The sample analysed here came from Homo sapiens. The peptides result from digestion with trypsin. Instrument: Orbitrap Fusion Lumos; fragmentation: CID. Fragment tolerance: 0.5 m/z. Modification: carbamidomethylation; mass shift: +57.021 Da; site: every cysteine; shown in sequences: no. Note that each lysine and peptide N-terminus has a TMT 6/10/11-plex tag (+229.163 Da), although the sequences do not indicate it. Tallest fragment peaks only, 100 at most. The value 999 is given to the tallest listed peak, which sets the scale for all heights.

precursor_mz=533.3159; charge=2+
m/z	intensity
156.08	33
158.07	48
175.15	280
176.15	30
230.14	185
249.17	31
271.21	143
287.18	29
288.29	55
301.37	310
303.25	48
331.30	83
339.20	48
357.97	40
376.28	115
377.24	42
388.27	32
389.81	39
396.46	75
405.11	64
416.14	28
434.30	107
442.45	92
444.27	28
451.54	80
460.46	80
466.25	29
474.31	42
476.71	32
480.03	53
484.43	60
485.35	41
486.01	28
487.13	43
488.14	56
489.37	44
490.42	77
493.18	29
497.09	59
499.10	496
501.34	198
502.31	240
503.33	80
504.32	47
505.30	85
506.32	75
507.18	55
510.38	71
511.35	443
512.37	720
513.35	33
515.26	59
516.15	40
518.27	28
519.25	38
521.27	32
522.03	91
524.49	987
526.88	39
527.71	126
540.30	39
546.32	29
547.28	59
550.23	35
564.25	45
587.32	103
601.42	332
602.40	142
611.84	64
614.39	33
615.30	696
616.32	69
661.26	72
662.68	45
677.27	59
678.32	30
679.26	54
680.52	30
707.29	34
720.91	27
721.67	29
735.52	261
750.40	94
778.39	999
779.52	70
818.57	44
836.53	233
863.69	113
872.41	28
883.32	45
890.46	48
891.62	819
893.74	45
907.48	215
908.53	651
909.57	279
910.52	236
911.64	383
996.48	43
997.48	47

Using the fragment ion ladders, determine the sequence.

Precursor m/z = 533.3159, charge = 2+, neutral mass = 1064.617 Da.

y ladder from the C-terminus, baseline water + proton = 19.018:
y1 175.15: +156.13 = R
y2 288.29: +113.14 = L/I
y3 451.54: +163.25 = Y
y ion 735.52: +283.98 = perhaps F + H, or H + M(+15.99), or Q + R (order unknown)
From the final y ion to the full peptide (MH+): 330.10 = T with the terminal +229.16

b series, read from the N-terminus, starting from a proton (1.007):
b1 331.30: +330.29 = T with the terminal +229.16
b2 388.27: +56.97 = G
b3 502.31: +114.04 = N
b4 615.30: +112.99 = L/I
b5 778.39: +163.09 = Y
b6 891.62: +113.23 = L/I
Going from the last b ion to the whole peptide (MH+ minus water): 155.99 = R

The sequence assigned to this spectrum is TGNLYLR, and its computed mass is 1064.618 Da. Telling L from I takes more than these masses.

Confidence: 0.95
Fragment assignments: 158.07 [y1-NH3] | 175.15 [y1] | 271.21 [y2-NH3] | 288.29 [y2] | 303.25 [a1] | 331.30 [b1] | 388.27 [b2] | 434.30 [y3-NH3] | 451.54 [y3] | 474.31 [a3] | 484.43 [b3-H2O] | 502.31 [b3] | 503.33 [b3 M+1] | 524.49 [prec-H2O++] | 615.30 [b4] | 616.32 [b4 M+1] | 735.52 [y6] | 778.39 [b5] | 779.52 [b5 M+1] | 891.62 [b6]